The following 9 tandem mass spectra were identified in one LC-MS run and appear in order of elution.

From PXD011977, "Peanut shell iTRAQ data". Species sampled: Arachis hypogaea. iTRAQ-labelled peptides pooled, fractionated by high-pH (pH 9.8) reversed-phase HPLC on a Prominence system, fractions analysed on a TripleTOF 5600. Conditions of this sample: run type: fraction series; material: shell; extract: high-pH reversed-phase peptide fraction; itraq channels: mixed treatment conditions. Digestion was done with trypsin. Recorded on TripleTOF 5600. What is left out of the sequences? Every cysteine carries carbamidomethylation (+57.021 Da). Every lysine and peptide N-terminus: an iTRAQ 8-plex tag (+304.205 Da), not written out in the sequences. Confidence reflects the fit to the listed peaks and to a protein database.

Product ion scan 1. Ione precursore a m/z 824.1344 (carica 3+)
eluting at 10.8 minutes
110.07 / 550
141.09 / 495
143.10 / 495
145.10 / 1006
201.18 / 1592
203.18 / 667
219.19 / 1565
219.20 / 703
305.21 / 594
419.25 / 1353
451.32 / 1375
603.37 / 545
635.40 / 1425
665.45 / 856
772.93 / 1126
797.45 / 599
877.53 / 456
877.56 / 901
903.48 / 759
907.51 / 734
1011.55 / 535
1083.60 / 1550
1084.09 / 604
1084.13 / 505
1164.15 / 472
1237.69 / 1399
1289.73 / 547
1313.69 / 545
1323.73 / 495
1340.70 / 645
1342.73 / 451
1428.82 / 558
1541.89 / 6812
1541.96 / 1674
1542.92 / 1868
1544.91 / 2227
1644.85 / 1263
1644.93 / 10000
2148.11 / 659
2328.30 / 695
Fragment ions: y(1) +K (451.32); y(3) +TL (665.45); y(5) +PD (877.53); b(1) +N (419.25); b(3) +IA (603.37); b(12) 2+ (797.45); b(14) 2+ +PD (903.48); H immonium (110.07)
ID: NIAIGRPEEATHPDTLK - fairly high, 90%
PTMs: only the fixed ones
Bond coverage: 5 of 16

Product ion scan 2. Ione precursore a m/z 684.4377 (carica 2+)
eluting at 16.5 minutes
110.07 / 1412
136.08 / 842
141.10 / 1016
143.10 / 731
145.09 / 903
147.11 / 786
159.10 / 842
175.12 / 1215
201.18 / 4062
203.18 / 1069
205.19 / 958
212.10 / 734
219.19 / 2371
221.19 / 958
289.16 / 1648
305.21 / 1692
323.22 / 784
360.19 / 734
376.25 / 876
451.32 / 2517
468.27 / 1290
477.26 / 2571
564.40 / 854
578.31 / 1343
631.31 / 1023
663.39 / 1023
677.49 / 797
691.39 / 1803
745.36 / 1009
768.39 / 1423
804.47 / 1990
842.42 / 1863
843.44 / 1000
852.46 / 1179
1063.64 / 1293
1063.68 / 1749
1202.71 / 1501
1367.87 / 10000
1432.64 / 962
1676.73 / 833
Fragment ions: y(1) +K (451.32); y(2) +I (564.40); y(3) +L (677.49); b(2) +GD (477.26); b(3) +T (578.31); b(4) +I (691.39); b(5) +L (804.47); precursor (1367.87); tag ion (305.21)
ID: GDTILIK - high, 98%
PTMs: only the fixed ones
Bond coverage: 5 of 6

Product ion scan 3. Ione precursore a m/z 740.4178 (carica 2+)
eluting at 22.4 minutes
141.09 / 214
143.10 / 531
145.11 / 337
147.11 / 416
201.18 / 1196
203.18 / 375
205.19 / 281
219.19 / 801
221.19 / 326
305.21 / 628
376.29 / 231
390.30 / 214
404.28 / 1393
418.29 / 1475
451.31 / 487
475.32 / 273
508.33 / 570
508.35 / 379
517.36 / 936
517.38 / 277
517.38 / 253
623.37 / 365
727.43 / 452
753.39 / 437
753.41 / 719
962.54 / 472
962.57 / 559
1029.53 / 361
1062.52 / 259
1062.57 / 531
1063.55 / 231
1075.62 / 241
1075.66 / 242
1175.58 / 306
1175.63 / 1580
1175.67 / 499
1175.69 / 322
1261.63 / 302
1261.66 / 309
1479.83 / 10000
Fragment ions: y(1) +K (451.31); y(3) +FE (727.43); y(6) +GYD (1062.52); b(1) +L (418.29); b(2) +G (475.32); b(4) +YD (753.41); b(6) +FE (1029.53); a(1) (390.30); precursor (1479.83); tag ion (305.21)
ID: LGYDFEK - fairly high, 90%
PTMs: only the fixed ones
Bond coverage: 4 of 6

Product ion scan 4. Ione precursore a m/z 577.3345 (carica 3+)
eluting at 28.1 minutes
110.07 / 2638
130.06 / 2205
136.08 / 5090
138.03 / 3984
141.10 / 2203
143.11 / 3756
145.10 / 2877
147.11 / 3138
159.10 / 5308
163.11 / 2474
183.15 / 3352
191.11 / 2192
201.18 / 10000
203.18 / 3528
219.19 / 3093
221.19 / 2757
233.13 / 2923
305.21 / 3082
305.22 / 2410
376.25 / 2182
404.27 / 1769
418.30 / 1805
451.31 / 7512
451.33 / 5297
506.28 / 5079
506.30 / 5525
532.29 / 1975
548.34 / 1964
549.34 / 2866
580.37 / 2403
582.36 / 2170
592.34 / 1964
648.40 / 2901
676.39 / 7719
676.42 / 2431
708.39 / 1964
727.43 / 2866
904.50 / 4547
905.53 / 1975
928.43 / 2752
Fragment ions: y(1) +K (451.31); y(2) +E (580.37); y(3) +F (727.43); b(2) +SN (506.28); b(4) +AV (676.39); b(6) +VE (904.50); a(4) (648.40)
ID: SNAVVEVFEK - high, 99%
PTMs: only the fixed ones
Bond coverage: 6 of 9
Source protein: Probable 6-phosphogluconolactonase (Ahy_B09g098674, A0A444XRV6)

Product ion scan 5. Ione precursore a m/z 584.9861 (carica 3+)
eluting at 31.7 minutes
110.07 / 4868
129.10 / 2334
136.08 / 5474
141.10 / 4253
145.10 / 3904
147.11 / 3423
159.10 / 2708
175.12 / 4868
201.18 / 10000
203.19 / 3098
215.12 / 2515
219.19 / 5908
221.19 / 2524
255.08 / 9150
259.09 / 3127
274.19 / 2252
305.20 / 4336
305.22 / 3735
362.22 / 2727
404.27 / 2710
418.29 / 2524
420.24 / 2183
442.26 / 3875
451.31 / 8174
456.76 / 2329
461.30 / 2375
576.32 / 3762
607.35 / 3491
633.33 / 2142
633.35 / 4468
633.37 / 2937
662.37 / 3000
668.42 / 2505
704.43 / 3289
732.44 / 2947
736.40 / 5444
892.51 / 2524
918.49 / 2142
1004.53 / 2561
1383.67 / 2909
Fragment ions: y(1) +R (175.12); y(5) (607.35); y(6) +E (736.40); b(2) +GV (461.30); b(3) +D (576.32); b(4) +G (633.35); b(7) +VEG (918.49); Y immonium (136.08)
ID: GVDGVEGVEGVLYR - high, 99%
PTMs: only the fixed ones
Bond coverage: 7 of 13

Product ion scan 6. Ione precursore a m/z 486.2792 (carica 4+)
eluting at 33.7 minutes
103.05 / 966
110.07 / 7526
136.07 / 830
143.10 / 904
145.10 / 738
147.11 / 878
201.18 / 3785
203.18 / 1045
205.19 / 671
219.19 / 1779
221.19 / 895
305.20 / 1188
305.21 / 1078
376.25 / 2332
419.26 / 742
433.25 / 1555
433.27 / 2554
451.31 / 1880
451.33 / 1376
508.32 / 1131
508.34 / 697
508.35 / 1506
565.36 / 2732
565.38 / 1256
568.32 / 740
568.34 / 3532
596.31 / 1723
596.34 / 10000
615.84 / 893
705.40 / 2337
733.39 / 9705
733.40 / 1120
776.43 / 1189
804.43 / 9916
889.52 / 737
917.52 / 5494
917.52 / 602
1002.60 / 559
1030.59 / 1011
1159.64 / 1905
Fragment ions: y(1) +K (451.33); y(2) +G (508.34); y(3) +G (565.36); b(1) +A (376.25); b(2) +G (433.27); b(3) +Y (596.34); b(4) +H (733.39); b(5) +A (804.43); b(6) +L (917.52); b(7) +I (1030.59); b(8) +E (1159.64); b(9) 2+ +A (615.84); a(3) (568.34); a(4) (705.40); a(6) (889.52); a(7) (1002.60); H immonium (110.07); Y immonium (136.07); tag ion (305.21)
ID: AGYHALIEAFGGK - high, 99%
PTMs: only the fixed ones
Bond coverage: 12 of 12

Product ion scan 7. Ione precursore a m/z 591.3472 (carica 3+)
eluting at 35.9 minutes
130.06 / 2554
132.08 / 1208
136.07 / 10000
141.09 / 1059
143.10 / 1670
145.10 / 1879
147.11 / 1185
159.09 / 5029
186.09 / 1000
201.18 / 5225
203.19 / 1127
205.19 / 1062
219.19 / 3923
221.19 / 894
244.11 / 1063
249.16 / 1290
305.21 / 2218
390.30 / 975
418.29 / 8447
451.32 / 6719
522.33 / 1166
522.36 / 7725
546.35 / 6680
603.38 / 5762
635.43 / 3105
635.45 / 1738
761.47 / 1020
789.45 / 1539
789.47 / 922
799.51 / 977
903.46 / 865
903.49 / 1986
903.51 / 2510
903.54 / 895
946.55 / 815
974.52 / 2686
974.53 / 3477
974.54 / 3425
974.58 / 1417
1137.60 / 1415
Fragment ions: y(1) +K (451.32); y(2) +A (522.36); y(3) +L (635.43); b(1) +L (418.29); b(2) +Q (546.35); b(3) +G (603.38); b(4) +W (789.45); b(5) +N (903.51); b(6) +A (974.53); b(7) +Y (1137.60); a(1) (390.30); QG internal (186.09); GW internal (244.11); Y immonium (136.07); W immonium (159.09)
ID: LQGWNAYLAK - high, 99%
PTMs: only the fixed ones
Bond coverage: 9 of 9

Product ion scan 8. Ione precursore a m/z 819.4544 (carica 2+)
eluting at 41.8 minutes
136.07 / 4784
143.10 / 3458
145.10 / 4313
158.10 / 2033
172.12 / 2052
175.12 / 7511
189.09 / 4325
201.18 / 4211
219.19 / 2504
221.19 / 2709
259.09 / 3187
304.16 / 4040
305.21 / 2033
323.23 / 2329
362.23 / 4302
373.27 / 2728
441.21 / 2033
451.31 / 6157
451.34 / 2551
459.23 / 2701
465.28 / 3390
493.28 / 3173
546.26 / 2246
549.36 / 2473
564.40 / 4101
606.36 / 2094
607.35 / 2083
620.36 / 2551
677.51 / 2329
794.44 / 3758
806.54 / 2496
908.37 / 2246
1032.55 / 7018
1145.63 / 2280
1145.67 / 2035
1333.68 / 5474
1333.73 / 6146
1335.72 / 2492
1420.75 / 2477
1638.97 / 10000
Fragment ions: y(1) +R (175.12); y(10) (1032.55); y(11) +I (1145.63); b(1) +G (362.23); b(2) +M (493.28); b(3) +I (606.36); a(2) (465.28); tag ion (305.21)
ID: GMIGMVSIGDVVR - fairly high, 90%
PTMs: only the fixed ones
Bond coverage: 4 of 12

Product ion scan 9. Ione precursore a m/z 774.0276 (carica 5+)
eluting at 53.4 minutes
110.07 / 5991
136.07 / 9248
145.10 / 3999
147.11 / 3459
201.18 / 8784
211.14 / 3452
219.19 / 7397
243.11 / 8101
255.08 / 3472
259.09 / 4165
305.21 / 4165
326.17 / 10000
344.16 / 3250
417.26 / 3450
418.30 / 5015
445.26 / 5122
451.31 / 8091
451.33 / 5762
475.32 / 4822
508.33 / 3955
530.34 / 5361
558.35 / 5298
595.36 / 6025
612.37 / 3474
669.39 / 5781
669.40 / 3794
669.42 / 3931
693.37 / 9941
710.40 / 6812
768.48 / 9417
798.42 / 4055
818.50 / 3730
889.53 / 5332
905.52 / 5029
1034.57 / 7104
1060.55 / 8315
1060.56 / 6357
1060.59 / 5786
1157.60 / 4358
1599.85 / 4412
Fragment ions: y(1) +K (451.31); y(2) +G (508.33); y(3) +S (595.36); y(4) +D (710.40); b(1) +L (418.30); b(2) +G (475.32); b(3) +H (612.37); b(4) +G (669.40); b(5) +V (768.48); b(7) +YE (1060.56); b(8) +P (1157.60); b(10) 2+ +LD (693.37); PLD internal (326.17); H immonium (110.07); Y immonium (136.07); tag ion (305.21)
ID: LGHGVYEPLDVNLLPPLHLIYAENPSDSGK - fairly high, 90%
PTMs: only the fixed ones
Bond coverage: 12 of 29